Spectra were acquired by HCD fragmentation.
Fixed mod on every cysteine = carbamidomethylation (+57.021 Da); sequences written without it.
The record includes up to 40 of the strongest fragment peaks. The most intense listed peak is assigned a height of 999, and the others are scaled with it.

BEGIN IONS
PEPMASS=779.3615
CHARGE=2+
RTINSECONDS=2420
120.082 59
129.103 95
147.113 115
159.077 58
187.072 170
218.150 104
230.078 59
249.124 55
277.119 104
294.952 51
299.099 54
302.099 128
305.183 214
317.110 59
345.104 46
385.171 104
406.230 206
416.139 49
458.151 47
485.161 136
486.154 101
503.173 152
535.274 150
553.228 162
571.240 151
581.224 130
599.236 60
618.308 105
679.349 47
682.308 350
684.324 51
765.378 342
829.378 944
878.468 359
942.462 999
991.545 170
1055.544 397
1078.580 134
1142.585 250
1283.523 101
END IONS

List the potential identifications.
ADDNSLLFM[Oxidation]ETSAK - 0.99

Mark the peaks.
120.082: imm(F) | 129.103: y1-H2O | 147.113: y1 | 159.077: a2 | 187.072: b2 | 218.150: y2 | 230.078: int. DN | 299.099: int. DNS-H2O | 302.099: b3 | 305.183: y3 | 317.110: int. DNS | 345.104: int. DDN | 406.230: y4 | 416.139: b4 | 485.161: b5-H2O | 486.154: b5-NH3 | 503.173: b5 | 535.274: y5 | 599.236: b6-NH3 | 618.308: y6-CH4SO | 682.308: y6 | 765.378: y7-CH4SO | 829.378: y7 | 878.468: y8-CH4SO | 942.462: y8 | 991.545: y9-CH4SO | 1055.544: y9 | 1078.580: y10-CH4SO | 1142.585: y10